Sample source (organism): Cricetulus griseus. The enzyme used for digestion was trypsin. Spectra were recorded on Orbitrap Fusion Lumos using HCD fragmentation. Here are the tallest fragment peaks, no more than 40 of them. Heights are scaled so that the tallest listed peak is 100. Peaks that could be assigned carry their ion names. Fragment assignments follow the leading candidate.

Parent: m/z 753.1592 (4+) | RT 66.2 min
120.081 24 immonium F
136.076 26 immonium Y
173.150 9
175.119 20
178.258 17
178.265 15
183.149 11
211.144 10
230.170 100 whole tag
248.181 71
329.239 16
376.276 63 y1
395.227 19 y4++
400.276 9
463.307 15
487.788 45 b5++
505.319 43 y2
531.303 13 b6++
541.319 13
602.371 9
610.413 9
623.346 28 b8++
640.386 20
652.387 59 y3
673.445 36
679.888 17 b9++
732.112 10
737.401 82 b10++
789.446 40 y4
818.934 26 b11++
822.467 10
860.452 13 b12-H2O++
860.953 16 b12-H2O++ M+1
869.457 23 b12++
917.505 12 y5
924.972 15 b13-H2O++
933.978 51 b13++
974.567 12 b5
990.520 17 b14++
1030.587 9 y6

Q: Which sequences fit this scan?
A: [TMT6plex]-SQK[TMT6plex]GDSPSIDYTELLQHFEK[TMT6plex] (high, 99%)

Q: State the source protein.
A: Protein VAC14 homolog (I79_007409, G3HAF8), residues 794 to 813; number of other genes with the same peptide: 1.

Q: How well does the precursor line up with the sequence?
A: Calc. m/z 753.1589, error +0.4 ppm.